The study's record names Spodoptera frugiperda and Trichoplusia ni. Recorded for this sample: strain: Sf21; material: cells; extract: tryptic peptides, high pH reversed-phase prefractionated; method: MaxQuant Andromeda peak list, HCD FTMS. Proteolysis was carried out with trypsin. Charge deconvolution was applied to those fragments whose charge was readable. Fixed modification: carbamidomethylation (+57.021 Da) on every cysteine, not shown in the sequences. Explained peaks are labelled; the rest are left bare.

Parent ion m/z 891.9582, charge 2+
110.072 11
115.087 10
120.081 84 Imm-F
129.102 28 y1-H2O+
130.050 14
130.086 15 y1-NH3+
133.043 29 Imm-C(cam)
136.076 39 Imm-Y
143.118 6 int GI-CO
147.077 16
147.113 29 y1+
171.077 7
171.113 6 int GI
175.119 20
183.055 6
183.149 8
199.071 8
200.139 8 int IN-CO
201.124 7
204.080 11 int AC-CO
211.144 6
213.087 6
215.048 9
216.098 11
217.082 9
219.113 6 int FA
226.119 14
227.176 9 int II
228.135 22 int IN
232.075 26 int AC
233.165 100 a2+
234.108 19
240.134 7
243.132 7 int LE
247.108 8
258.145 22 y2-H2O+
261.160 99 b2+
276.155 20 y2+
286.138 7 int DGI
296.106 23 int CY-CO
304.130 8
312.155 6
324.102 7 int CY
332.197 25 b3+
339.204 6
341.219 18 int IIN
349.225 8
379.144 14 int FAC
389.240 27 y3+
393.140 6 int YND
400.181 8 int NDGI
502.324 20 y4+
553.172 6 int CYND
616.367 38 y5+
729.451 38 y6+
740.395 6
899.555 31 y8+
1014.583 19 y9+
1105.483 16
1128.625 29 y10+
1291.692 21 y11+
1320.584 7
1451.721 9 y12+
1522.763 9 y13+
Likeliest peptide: LFACYNDGIINLLEK - very high
Mods: only the fixed ones; Formula: C81H127N19O24S; Calculated monoisotopic mass: 1781.9022 Da; Cleavages seen: 12 of 14; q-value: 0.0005; Measured neutral mass: 1781.902 Da; Order not shown by the fragments: L1-F2, G8-I9